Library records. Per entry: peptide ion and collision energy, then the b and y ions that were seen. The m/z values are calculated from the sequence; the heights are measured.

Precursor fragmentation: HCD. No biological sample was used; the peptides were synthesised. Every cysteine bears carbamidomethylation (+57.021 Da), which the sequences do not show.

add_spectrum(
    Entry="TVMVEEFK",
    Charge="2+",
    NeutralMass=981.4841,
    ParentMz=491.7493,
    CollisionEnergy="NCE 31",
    productMz=np.array([147.113,201.123,294.181,332.164,423.224,552.266,651.335,782.375,881.444]),
    ab=np.array([5,39,25,3,9,22,24,100,4]),
    annotation=["y1","b2","y2","b3","y3","y4","y5","y6","y7"]
)

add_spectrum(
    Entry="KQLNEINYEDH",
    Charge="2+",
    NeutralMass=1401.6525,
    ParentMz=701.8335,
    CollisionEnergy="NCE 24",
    productMz=np.array([156.077,257.161,271.104,370.245,400.146,484.288,517.215,563.210,613.330,637.786,677.253,726.414,790.337,840.457,919.379,1003.521,1033.422,1132.563,1146.506,1247.590,1274.565]),
    ab=np.array([100,17,68,24,23,6,2,24,16,30,51,27,32,12,16,12,36,26,67,51,20]),
    annotation=["y1","b2","y2","b3","y3","b4","y8 2+","y4","b5","y10 2+","y5","b6","y6","b7","y7","b8","y8","b9","y9","b10","y10"]
)

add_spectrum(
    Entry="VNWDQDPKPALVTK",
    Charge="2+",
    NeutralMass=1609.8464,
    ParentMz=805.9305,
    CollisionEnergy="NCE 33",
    productMz=np.array([147.113,214.119,248.160,347.229,400.198,427.279,460.313,515.225,531.350,548.822,628.403,643.283,699.375,756.396,758.310,853.551,968.578,1096.636,1151.548,1211.663,1264.632,1363.700,1397.742]),
    ab=np.array([20,42,50,14,8,6,7,10,2,6,56,3,24,12,14,100,11,7,3,14,5,5,6]),
    annotation=["y1","b2","y2","y3","b3","y8 2+","y4","b4","y5","y10 2+","y6","b5","y12 2+","y13 2+","b6","y8","y9","y10","b10","y11","b11","b12","y12"]
)

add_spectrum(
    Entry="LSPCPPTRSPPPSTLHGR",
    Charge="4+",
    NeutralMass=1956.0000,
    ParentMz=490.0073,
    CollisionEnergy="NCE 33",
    productMz=np.array([175.119,185.103,201.123,232.140,292.169,369.199,432.738,468.257,482.283,500.607,547.277,553.951,583.331,586.302,653.355,670.363,701.881,738.369,750.408,767.416,830.423,864.469,961.521,1048.553]),
    ab=np.array([9,4,16,5,2,16,2,6,6,38,1,4,6,7,2,8,32,2,100,12,8,5,3,2]),
    annotation=["y1","y3 2+","b2","y2","y5 2+","y3","y8 2+","y13 3+","y4","y14 3+","b10 2+","y15 3+","y5","y16 3+","y12 2+","y6","y13 2+","b14 2+","y14 2+","y7","y15 2+","y8","y9","y10"]
)

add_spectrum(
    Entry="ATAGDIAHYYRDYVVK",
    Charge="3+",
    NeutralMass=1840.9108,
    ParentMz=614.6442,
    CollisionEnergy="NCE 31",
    productMz=np.array([147.113,173.092,173.128,246.181,301.151,345.250,416.178,508.313,553.287,600.299,621.817,623.340,657.336,667.810,713.878,749.341,771.391,779.441,798.876,799.902,835.420,848.410,885.944,942.504,1105.568,1242.627,1313.664]),
    ab=np.array([30,40,3,22,1,3,2,11,4,2,21,2,30,2,28,5,16,2,3,73,100,1,12,9,11,8,5]),
    annotation=["y1","b2","y3 2+","y2","b4","y3","b5","y4","y8 2+","b7","y9 2+","y5","y10 2+","b12 2+","y11 2+","b13 2+","y12 2+","y6","b14 2+","y13 2+","y14 2+","b15 2+","y15 2+","y7","y8","y9","y10"]
)

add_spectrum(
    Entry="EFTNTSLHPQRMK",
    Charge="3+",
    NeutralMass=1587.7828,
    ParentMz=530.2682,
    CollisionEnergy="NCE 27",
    productMz=np.array([147.113,277.118,330.187,398.716,455.258,498.774,549.298,606.319,656.843,659.366,730.377,796.425]),
    ab=np.array([5,8,15,8,6,36,66,86,100,34,9,6]),
    annotation=["y1","b2","y5 2+","y6 2+","y7 2+","y8 2+","y9 2+","y10 2+","y11 2+","y5","y12 2+","y6"]
)

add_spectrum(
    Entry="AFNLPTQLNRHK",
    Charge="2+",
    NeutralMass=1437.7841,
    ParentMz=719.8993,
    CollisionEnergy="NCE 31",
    productMz=np.array([147.113,219.113,284.172,333.156,440.273,446.240,448.757,497.283,553.825,554.316,610.847,646.847,667.400,684.381,795.458,896.506,993.559,1106.643,1155.627,1220.686,1292.686]),
    ab=np.array([4,20,4,65,3,8,1,26,8,11,9,3,7,4,5,8,100,7,3,4,2]),
    annotation=["y1","b2","y2","b3","y3","b4","y7 2+","y8 2+","y9 2+","y4","y10 2+","b11 2+","y5","y11 2+","y6","y7","y8","y9","b10","y10","b11"]
)

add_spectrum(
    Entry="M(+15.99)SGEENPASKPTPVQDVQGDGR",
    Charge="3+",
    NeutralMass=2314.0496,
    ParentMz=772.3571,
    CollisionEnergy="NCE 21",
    productMz=np.array([232.140,235.075,421.139,535.765,550.181,623.274,634.815,664.224,698.863,721.335,742.379,746.343,826.424,874.401,883.445,947.966,1040.998,1070.522,1084.514,1245.542]),
    ab=np.array([9,18,18,45,9,9,18,27,9,18,18,18,100,18,36,27,27,18,9,9]),
    annotation=["y2","b2","b4","y10 2+","b5","b12 2+","y12 2+","b6","y13 2+","b14 2+","y14 2+","y7","y16 2+","y8","y17 2+","y18 2+","y20 2+","y10","y21 2+","b12"]
)